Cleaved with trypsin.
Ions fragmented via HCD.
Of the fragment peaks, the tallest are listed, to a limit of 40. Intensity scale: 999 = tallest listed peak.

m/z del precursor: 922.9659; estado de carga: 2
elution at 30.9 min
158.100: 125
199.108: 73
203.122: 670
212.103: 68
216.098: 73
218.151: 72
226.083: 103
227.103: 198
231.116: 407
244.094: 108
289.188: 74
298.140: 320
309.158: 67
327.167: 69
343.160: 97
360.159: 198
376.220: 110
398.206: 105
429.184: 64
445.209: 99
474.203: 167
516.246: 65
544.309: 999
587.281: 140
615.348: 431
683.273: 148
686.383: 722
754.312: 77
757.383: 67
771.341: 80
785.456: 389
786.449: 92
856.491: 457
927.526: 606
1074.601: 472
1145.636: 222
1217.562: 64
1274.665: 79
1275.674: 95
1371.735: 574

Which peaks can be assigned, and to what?
218.151 y2 +AK, 289.188 y3 +A, 376.220 y4 +S, 544.309 y6 +PA, 615.348 y7 +A, 686.383 y8 +A, 785.456 y9 +V, 856.491 y10 +A, 927.526 y11 +A, 1074.601 y12 +F, 1145.636 y13 +A, 1274.665 y14 +E, 1371.735 y15 +P, 231.116 b2 +MV, 360.159 b3 +E, 474.203 b4 +N, 771.341 b7 +PEA, 683.273 b6-NH3, 754.312 b7-NH3, 203.122 a2, 199.108 PE-CO internal, 212.103 NP internal, 216.098 EN-CO internal, 226.083 EN-H2O internal, 227.103 PE internal, 244.094 EN internal, 298.140 PEA internal, 327.167 APAS internal, 343.160 VEN internal, 398.206 PASAA internal, 445.209 PEAF internal, 516.246 PEAFA internal, 587.281 PEAFAA internal, 1275.674 y14 isotope

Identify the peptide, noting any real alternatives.
MVENPEAFAAVAAPASAAK 99%

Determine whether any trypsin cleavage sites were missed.
Zero missed sites.